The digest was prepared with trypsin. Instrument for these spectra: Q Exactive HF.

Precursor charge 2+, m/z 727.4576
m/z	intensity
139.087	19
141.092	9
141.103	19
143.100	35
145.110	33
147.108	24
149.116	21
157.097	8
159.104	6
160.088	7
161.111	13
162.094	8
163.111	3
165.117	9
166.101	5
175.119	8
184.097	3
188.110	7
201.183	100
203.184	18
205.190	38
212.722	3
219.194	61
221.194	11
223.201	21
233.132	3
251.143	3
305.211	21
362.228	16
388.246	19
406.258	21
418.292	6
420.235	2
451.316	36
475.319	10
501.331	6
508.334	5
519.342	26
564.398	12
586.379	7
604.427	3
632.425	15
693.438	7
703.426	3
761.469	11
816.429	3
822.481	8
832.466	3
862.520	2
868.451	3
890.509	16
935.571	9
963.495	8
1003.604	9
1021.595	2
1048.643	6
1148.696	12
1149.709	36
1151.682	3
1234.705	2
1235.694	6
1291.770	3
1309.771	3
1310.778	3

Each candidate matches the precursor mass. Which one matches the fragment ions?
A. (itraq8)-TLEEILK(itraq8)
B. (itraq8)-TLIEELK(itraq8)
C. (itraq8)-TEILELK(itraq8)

The peptide is (itraq8)-TLIEELK(itraq8) (B). b and y ions matched to peaks: 8 for A, 12 for B and 8 for C.

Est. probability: 99%
Identified fragments: 305.211 -> intact tag | 406.258 -> b1 | 451.316 -> y1 | 501.331 -> b2-H2O | 519.342 -> b2 | 564.398 -> y2 | 604.427 -> a3 | 632.425 -> b3 | 693.438 -> y3 | 761.469 -> b4 | 822.481 -> y4 | 862.520 -> a5 | 890.509 -> b5 | 935.571 -> y5 | 1003.604 -> b6 | 1048.643 -> y6